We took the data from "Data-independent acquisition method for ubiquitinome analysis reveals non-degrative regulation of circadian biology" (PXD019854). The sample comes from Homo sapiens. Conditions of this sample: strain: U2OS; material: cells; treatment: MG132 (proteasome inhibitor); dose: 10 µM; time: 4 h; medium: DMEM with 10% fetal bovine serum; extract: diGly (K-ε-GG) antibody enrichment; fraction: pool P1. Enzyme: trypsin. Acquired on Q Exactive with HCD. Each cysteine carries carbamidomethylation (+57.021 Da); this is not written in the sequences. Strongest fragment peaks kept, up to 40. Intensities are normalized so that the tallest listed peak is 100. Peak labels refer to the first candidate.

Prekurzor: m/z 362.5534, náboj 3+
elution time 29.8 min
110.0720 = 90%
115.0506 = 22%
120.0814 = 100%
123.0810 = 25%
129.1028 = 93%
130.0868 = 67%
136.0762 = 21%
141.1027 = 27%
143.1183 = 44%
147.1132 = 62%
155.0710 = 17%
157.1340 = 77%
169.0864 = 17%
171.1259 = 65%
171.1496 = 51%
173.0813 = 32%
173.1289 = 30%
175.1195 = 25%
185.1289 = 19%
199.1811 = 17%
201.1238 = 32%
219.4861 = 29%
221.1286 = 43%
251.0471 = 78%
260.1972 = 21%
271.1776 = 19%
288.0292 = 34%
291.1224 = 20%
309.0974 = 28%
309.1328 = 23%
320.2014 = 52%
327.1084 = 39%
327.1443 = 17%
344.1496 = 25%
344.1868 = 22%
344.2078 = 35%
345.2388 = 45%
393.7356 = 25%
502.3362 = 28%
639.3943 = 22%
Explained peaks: imm. H (110.0720) | imm. F (120.0814) | y1-H2O (129.1028) | y1-NH3 (130.0868) | y1 (147.1132) | a2 (171.1496) | y2 (260.1972) | y4^2 (320.2014) | y5^2 (393.7356) | y3 (502.3362) | y4 (639.3943)
Possible peptides:
  VVTFHK(gg)LK, 99%
Elemental formula: C51H84N14O12
Calculated mass: 1084.6393 Da
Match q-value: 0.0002
From protein: T-box transcription factor TBX3 (TBX3, O15119)
Position in protein: 201-208
Measured neutral mass: 1084.638 Da